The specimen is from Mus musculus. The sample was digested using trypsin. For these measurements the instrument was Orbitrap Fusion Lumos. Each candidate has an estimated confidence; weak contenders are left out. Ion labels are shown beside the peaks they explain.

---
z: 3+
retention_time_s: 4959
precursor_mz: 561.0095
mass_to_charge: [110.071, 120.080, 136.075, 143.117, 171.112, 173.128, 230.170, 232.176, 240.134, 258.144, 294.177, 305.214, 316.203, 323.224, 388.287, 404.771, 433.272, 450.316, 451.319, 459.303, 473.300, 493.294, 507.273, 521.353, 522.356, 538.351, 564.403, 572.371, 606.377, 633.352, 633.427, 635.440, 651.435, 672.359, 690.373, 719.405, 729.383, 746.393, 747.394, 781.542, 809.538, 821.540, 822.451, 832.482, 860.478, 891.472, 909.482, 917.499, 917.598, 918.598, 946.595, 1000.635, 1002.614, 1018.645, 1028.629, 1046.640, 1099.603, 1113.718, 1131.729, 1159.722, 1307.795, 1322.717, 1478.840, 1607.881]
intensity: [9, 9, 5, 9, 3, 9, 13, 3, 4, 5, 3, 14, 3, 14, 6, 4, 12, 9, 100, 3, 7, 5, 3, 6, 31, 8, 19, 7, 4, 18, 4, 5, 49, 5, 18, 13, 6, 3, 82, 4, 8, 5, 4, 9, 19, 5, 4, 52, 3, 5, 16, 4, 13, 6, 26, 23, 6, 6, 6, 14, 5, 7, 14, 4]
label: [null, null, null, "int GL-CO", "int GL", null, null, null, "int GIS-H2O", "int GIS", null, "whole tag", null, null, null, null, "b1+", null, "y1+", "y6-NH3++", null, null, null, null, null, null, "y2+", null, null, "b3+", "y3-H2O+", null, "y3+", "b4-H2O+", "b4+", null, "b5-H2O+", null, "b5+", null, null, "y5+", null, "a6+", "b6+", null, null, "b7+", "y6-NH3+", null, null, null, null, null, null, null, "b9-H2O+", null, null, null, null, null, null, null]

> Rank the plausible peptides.
[+304.2071]-QEAGGLGISIK[+304.2071]
Assignment confidence: 99%

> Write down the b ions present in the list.
b1, b3, b4, b5, b6 and b7.

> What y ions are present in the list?
y1, y2, y3 and y5.

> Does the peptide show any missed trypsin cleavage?
It has none.